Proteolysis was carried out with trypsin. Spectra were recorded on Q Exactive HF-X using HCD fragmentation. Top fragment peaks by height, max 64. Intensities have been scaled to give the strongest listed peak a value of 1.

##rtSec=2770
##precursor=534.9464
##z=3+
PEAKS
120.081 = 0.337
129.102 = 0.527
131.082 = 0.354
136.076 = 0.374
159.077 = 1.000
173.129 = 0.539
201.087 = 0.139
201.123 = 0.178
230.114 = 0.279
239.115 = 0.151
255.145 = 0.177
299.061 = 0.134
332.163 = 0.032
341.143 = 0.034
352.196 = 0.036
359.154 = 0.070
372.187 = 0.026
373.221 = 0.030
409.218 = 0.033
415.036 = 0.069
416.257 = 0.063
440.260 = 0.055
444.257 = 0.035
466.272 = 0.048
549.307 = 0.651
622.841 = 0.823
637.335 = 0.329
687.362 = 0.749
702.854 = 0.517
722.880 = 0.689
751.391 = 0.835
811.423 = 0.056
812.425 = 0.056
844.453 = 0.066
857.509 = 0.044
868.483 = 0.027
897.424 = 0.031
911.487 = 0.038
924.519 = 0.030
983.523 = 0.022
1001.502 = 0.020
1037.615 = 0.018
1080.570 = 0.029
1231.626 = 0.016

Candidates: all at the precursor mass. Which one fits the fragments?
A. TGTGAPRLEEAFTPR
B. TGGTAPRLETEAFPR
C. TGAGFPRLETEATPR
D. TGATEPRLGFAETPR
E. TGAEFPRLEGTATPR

TGAEFPRLEGTATPR, labeled E. Per candidate, the matched b and y ions number 4 for A, 3 for B, 7 for C, 6 for D and 12 for E.

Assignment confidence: near certain, 99%
Ions assigned:
159.077 b(2)
751.391 y(14)²⁺
622.841 y(11)²⁺
687.362 y(12)²⁺
722.880 y(13)²⁺
549.307 y(10)²⁺
131.082 a(2)
120.081 Imm-F
230.114 b(3)
255.145 y(2)-NH3
201.087 int AE
359.154 b(4)
844.453 y(8)
444.257 y(4)
341.143 b(4)-H2O
373.221 y(3)
1080.570 y(10)-NH3
983.523 y(9)-NH3
1001.502 b(9)